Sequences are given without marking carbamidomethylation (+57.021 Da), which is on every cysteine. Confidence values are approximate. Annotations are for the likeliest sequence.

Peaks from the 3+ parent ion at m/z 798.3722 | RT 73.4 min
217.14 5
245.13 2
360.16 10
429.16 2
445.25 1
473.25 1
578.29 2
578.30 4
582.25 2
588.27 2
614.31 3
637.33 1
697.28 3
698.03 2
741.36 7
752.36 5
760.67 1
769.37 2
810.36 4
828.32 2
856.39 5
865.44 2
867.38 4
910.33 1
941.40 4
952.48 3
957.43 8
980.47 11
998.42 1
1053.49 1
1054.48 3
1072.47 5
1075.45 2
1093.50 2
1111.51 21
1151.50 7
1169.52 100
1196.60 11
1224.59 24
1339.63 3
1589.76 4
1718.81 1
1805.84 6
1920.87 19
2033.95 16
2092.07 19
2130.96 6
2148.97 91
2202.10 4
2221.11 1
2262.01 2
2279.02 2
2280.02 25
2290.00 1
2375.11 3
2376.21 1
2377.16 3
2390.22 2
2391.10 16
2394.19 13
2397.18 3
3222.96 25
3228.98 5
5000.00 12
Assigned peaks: y(5) at 578.30, y(6) +Y at 741.36, y(7) +D at 856.39, y(8) +T at 957.43, y(9) +D at 1072.47, y(10) +P at 1169.52, y(12) +GI at 1339.63, y(14) +HL at 1589.76, y(15) +E at 1718.81, y(16) +S at 1805.84, y(17) +D at 1920.87, y(18) +L at 2033.95, y(19) +D at 2148.97, y(20) +M at 2280.02, y(20)³⁺ at 760.67, b(2) +LM at 245.13, b(3) +D at 360.16, b(4) +L at 473.25, b(5) +D at 588.27, b(8) +SEH at 941.40, b(9) +L at 1054.48, b(10) +G at 1111.51, b(11) +I at 1224.59, b(14)²⁺ +PDT at 769.37, y(10)-H2O at 1151.50, y(19)-H2O at 2130.96, y(20)-H2O at 2262.01, b(10)-H2O at 1093.50, a(2) at 217.14, a(4) at 445.25, a(11) at 1196.60, internal PDTD at 429.16
Top hit: LMDLDSEHLGIPDTDYSCAIK
Confidence in the match: confident
Elemental formula: C102H161N25O37S2; Calculated mass: 2392.0927 Da; Precursor error: +0.9 ppm; Matched intensity: 72%; Backbone bonds with an ion: 16 of 20; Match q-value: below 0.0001; Precursor neutral mass: 2392.095 Da; Order not fixed by the main ion series: S17-K21

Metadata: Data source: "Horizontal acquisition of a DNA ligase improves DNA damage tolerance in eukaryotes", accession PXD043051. In terms of species, the sample is from Adineta vaga. Sample conditions: material: whole animal soluble protein extract. Digestion protease: trypsin. The measurements were made on timsTOF Pro.